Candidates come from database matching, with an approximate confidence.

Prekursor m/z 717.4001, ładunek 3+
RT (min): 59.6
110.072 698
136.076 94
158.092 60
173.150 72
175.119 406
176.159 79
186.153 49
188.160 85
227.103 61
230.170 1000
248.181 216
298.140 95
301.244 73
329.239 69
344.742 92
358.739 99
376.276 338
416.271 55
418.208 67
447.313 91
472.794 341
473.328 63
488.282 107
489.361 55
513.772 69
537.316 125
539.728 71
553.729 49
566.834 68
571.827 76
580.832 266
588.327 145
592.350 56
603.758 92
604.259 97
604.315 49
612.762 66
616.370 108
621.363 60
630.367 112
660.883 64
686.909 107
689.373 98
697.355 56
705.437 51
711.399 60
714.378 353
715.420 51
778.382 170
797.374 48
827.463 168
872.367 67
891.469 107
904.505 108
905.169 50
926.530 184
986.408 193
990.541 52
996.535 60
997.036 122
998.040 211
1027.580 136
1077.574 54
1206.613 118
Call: [TMT6plex]-K[TMT6plex]EIDESVLGQTGPYR
Probability correct: 0.99
PTMs: a TMT 6/10/11-plex tag on the N-terminus and a TMT 6/10/11-plex tag on K1
Calculated mass: 2149.1785 Da
Precursor error: -0.0 ppm
Bonds covered: 8 of 14
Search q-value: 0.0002
Protein's organism: Equus caballus
Stretches of unproven order: K1-E2, I3-D4, Q10-Y14
Ions assigned:
cleaved tag	230.170
y1+	175.119
b4++	472.794
b6++	580.832
y7+	778.382
b5++	537.316
y11+	1206.613
b7++	630.367
y8+	891.469
b8++	686.909
b2++	358.739
imm Y	136.076
b6-H2O++	571.827
y3-NH3+	418.208
y1-NH3+	158.092
b7-H2O++	621.363
parent-H2O+++	711.399
y10+	1077.574
y9+	990.541
b9++	715.420

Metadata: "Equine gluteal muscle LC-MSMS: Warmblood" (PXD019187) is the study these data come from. The sample material stems from Equus caballus. The sample: strain: Warmblood; material: gluteus medius muscle; mixed groups: myofibrillar myopathy and control horses in one TMT10 set; extract: RIPA buffer protein extract, tryptic peptides. enzyme=trypsin. What were the spectra measured on? Q Exactive HF.